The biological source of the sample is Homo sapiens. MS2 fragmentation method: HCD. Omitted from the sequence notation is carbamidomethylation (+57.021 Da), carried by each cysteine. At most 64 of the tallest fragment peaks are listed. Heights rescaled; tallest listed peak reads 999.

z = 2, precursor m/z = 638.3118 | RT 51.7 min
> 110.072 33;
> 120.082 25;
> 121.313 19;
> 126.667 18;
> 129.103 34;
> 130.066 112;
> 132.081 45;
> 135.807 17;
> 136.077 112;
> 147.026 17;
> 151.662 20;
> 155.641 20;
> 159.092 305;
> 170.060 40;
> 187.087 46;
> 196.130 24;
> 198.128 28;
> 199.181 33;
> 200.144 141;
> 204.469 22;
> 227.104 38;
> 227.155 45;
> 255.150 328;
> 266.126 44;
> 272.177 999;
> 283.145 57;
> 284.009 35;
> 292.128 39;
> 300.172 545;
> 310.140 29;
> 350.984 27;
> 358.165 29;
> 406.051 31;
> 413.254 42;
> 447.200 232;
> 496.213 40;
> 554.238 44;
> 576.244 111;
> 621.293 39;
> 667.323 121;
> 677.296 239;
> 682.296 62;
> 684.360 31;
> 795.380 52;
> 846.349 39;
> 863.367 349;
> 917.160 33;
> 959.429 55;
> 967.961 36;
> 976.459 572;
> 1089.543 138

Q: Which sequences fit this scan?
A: WLLWTEHQY
Reliability: confident

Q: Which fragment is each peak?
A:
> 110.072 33 [Imm-H];
> 120.082 25 [none];
> 121.313 19 [none];
> 126.667 18 [none];
> 129.103 34 [none];
> 130.066 112 [none];
> 132.081 45 [none];
> 135.807 17 [none];
> 136.077 112 [Imm-Y];
> 147.026 17 [none];
> 151.662 20 [none];
> 155.641 20 [none];
> 159.092 305 [Imm-W];
> 170.060 40 [none];
> 187.087 46 [none];
> 196.130 24 [none];
> 198.128 28 [none];
> 199.181 33 [none];
> 200.144 141 [none];
> 204.469 22 [none];
> 227.104 38 [none];
> 227.155 45 [none];
> 255.150 328 [none];
> 266.126 44 [int HQ];
> 272.177 999 [a2+];
> 283.145 57 [none];
> 284.009 35 [none];
> 292.128 39 [y2-H2O+];
> 300.172 545 [b2+];
> 310.140 29 [y2+];
> 350.984 27 [none];
> 358.165 29 [none];
> 406.051 31 [none];
> 413.254 42 [b3+];
> 447.200 232 [y3+];
> 496.213 40 [int TEHQ];
> 554.238 44 [int WTEH];
> 576.244 111 [y4+];
> 621.293 39 [none];
> 667.323 121 [none];
> 677.296 239 [y5+];
> 682.296 62 [none];
> 684.360 31 [none];
> 795.380 52 [none];
> 846.349 39 [y6-NH3+];
> 863.367 349 [y6+];
> 917.160 33 [none];
> 959.429 55 [y7-NH3+];
> 967.961 36 [none];
> 976.459 572 [y7+];
> 1089.543 138 [y8+]

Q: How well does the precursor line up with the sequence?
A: The calculated value is m/z 638.3115, and the resulting error is +0.5 ppm.